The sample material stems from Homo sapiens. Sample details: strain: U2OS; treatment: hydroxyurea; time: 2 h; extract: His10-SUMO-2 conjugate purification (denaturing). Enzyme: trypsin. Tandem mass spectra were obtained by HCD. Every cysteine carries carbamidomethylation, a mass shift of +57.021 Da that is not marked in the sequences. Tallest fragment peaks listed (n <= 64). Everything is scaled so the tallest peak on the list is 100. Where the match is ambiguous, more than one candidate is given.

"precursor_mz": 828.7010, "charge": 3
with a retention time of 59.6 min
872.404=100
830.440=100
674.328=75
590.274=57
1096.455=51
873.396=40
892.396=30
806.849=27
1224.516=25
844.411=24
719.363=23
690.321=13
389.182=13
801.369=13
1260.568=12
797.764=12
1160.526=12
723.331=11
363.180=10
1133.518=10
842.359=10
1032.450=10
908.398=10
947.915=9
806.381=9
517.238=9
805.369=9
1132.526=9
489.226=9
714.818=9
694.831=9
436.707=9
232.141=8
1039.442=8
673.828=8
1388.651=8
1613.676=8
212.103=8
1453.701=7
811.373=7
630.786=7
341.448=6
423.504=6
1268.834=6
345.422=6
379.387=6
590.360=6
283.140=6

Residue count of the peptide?
Residues: 22.

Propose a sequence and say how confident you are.
RNSMTPNAPYQQGM[+15.9949]SMPDVMGR [probable]; alternatively RNSMTPNAPYQQGMSM[+15.9949]PDVMGR [unlikely]

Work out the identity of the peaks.
212.103 [PN internal], 232.141 [y2], 283.140 [PNA internal], 363.180 [y3], 389.182 [PYQ internal], 436.707 [b8++], 489.226 [b4], 517.238 [PYQQ internal], 590.274 [b5], 630.786 [b11++], 674.328 [y6], 694.831 [b12++], 714.818 [b13-NH3++], 723.331 [b13++], 801.369 [b7], 805.369 [y7], 806.849 [y14++], 842.359 [y15++], 844.411 [a8], 872.404 [b8], 892.396 [y8], 947.915 [y17++], 1039.442 [y9], 1096.455 [y10], 1132.526 [b10], 1224.516 [y11], 1260.568 [b11], 1388.651 [b12]